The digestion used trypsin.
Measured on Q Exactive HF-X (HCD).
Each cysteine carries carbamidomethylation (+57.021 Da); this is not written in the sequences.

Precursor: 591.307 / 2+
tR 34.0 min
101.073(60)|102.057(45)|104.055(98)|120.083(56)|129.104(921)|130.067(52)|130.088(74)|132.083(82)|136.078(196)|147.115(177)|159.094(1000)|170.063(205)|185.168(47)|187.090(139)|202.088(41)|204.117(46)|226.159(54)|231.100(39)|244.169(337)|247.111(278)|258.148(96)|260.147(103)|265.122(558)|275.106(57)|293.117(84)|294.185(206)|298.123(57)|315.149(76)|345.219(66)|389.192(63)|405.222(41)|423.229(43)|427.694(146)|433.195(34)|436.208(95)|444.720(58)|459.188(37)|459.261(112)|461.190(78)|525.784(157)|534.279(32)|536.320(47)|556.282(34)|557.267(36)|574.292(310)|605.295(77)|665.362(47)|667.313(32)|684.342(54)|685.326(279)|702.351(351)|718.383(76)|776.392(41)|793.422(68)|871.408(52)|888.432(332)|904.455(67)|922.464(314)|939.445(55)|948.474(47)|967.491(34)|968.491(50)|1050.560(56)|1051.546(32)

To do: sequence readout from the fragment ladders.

At charge 2+, a precursor m/z of 591.307 gives a neutral mass of 1180.599 Da.

y series, C-terminal end first, starting from the mass of water plus a proton (19.018):
y1 147.115: +128.097 = K
y2 294.185: +147.070 = F
y3 423.229: +129.044 = E
y4 536.320: +113.091 = L/I
y5 665.362: +129.042 = E
y6 793.422: +128.060 = Q
y7 922.464: +129.042 = E
y8 1050.560: +128.096 = K
From the final y ion to the full peptide (MH+): 131.05 = M

b-ion series, N-terminus onward, starting at 1.007 (a proton):
b2 260.147: +259.140 = a gap consistent with K + M
b3 389.192: +129.045 = E
b 888.432: +499.240 = residues left unassigned
Remainder from the last b ion to MH+ minus water: 275.16 = a gap consistent with F + K

The match is MKEQEIEFK (calculated mass 1180.580 Da). The steps do not tell L from I, so the letters chosen there are not shown by the ladders.

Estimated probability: 0.99
Marked peaks: y1+ at 147.115; y2+ at 294.185; y3+ at 423.229; y4+ at 536.320; y5+ at 665.362; y6+ at 793.422; y7+ at 922.464; y8+ at 1050.560; y8++ at 525.784; b2+ at 260.147; b3+ at 389.192; b7+ at 888.432; b7++ at 444.720; y1-H2O+ at 129.104; y1-NH3+ at 130.088; y3-H2O+ at 405.222; y6-NH3+ at 776.392; y7-H2O+ at 904.455; b7-NH3++ at 436.208; imm Q at 101.073; imm E at 102.057; imm M at 104.055; imm F at 120.083
Likely interfering peptide: EYWQDNTPK, charge 2, m/z 590.78; its peaks: y2+ at 244.169; b2+ at 293.117; y3+ at 345.219; y4+ at 459.261; y5+ at 574.292; y6+ at 702.351